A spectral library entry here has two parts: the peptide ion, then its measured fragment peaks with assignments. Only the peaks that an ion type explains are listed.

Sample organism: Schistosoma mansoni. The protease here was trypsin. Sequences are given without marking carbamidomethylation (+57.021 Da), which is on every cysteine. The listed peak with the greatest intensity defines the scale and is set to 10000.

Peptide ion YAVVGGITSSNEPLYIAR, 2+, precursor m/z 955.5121
```
#1 1477.765; 10000 y14
#2 1250.636; 8965 y11
#3 235.107; 8828 b2
#4 732.441; 6079 y6
#5 1149.595; 5469 y10
#6 1420.745; 4031 y13
#7 136.075; 4001 imm(Y)
#8 1576.840; 3931 y15
#9 334.176; 3926 b3
#10 207.112; 3274 a2
#11 1062.553; 3228 y9
#12 175.119; 2727 y1
#13 1363.715; 1582 y12
#14 975.522; 1559 y8
#15 246.156; 970 y2
#16 522.305; 954 y4
#17 359.239; 936 y3
#18 214.118; 935 int(VGG)
#19 374.208; 884 int(PLY)
#20 228.134; 772 int(GGI)
#21 861.487; 698 y7
#22 197.128; 697 int(IT-18)
#23 143.118; 668 int(AV-28)
#24 183.149; 604 int(PL-28)
#25 1233.621; 598 y11-17
#26 211.144; 595 int(PL)
#27 1232.643; 539 y11-18
#28 215.139; 533 int(IT)
#29 327.203; 499 int(AVVG)
#30 171.113; 487 int(AV)
```
Posterior probability: 0.90

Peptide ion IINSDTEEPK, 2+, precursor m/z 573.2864
```
#1 86.097; 10000 imm(L/I)
#2 199.180; 4532 a2
#3 129.102; 2814 y1-18
#4 244.165; 2814 y2
#5 147.113; 2529 y1
#6 84.081; 2081 imm(K-17)
#7 227.175; 2015 b2
#8 919.396; 1375 y8
#9 130.086; 958 y1-17
#10 355.198; 857 y3-18
#11 102.055; 807 imm(E)
#12 84.044; 770 imm(E-18)
#13 805.358; 505 y7
#14 226.154; 504 y2-18
#15 603.299; 485 y5
```
Posterior probability: 0.99

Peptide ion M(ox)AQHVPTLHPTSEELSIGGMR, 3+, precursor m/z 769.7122
```
#1 1276.616; 10000 y12
#2 1078.517; 2618 y10
#3 583.265; 2576 b5
#4 1179.567; 2361 y11
#5 175.119; 2190 y1
#6 1724.872; 1672 y16
#7 733.404; 1216 y7
#8 862.446; 1209 y8
#9 555.271; 1192 a5
#10 484.198; 1180 b4
#11 894.449; 1089 b8
#12 420.199; 950 y4
#13 991.485; 948 y9
#14 698.345; 946 y13-18^2+
#15 519.267; 924 b5-64
#16 1413.677; 805 y13
#17 1258.608; 786 y12-18
#18 449.251; 728 int(PTLH)
#19 456.201; 632 a4
#20 347.136; 579 b3
#21 1161.557; 527 y11-18
#22 403.171; 478 y4-17
```
Posterior probability: 0.99